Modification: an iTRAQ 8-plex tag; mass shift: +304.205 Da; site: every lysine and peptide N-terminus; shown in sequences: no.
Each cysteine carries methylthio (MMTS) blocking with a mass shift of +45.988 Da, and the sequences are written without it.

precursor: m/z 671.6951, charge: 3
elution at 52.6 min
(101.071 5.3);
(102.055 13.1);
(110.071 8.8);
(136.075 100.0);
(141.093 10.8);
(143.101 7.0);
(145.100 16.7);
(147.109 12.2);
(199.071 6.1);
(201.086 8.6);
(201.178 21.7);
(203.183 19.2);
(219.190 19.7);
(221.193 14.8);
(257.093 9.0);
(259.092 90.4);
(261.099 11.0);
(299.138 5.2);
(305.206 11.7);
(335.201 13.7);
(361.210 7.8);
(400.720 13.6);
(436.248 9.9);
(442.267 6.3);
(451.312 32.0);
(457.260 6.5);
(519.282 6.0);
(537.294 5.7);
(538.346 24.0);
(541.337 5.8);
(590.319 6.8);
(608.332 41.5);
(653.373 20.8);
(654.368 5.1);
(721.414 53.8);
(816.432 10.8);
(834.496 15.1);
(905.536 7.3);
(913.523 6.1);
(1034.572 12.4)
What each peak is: 136.075 imm(Y), 721.414 b4, 608.332 b3, 451.312 y1, 538.346 y2, 653.373 y3, 834.496 b5, 102.055 imm(E), 1034.572 b7, 305.206 cleaved tag, 816.432 y4, 436.248 b1, 201.086 int AE, 905.536 b6, 590.319 b3-H2O, 519.282 b2-H2O, 537.294 b2
Call: MTALIAEYYN[Deamidated]SK - 99%
PTMs: deamidation on N10
Error: -5.7 ppm
Explained intensity: 54%
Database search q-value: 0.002
Neutral mass: 2012.063 Da
Residues whose order the peaks leave open: none

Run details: Material from Trichinella pseudospiralis was analysed. Protease used: trypsin. Recorded on Q Exactive.